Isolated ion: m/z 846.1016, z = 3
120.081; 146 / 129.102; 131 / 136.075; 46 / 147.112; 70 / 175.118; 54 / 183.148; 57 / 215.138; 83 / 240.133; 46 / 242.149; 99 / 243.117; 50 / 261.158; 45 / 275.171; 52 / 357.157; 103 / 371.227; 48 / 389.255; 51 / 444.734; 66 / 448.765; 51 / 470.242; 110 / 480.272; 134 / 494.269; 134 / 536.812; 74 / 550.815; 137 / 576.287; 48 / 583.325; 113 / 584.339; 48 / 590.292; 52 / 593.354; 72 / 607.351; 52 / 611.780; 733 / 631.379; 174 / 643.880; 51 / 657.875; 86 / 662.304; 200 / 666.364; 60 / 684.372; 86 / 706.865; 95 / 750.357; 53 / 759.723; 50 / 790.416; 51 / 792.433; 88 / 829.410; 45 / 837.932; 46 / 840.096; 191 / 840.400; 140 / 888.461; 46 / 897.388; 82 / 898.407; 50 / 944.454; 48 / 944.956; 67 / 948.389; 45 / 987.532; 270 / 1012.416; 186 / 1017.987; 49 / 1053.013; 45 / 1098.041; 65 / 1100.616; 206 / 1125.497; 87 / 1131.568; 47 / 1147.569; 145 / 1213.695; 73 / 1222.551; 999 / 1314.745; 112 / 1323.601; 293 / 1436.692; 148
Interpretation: IEKLFPC[Carbamidomethyl]VILTPLDC[Carbamidomethyl]FWEGAK [confident, 99%]
Matched intensity: 76% | Order taken from the database: I1-K3, L4-F5, P6-C7, C15-F16, W17-E18, G19-A20
Peak annotations: 120.081 F immonium; 129.102 y1-H2O; 147.112 y1; 215.138 a2; 261.158 internal-LF; 275.171 y3; 357.157 internal-PC[Carbamidomethyl]V; 371.227 b3; 389.255 internal-KLF; 444.734 b7²⁺; 470.242 internal-PC[Carbamidomethyl]VI; 494.269 b8²⁺; 550.815 b9²⁺; 583.325 internal-PC[Carbamidomethyl]VIL; 590.292 y5; 607.351 b10²⁺; 611.780 y10²⁺; 631.379 b5; 657.875 b11²⁺; 662.304 y11²⁺; 684.372 internal-PC[Carbamidomethyl]VILT; 840.096 precursor-H2O³⁺; 888.461 b7; 897.388 y7; 944.454 y16-H2O²⁺; 944.956 y16-NH3²⁺; 987.532 b8; 1012.416 y8; 1017.987 y17-H2O²⁺; 1100.616 b9; 1125.497 y9; 1131.568 b18²⁺; 1213.695 b10; 1222.551 y10; 1314.745 b11; 1323.601 y11; 1436.692 y12

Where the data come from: Sample details: run type: standard. Fragmentation | HCD. Material: synthetic peptides.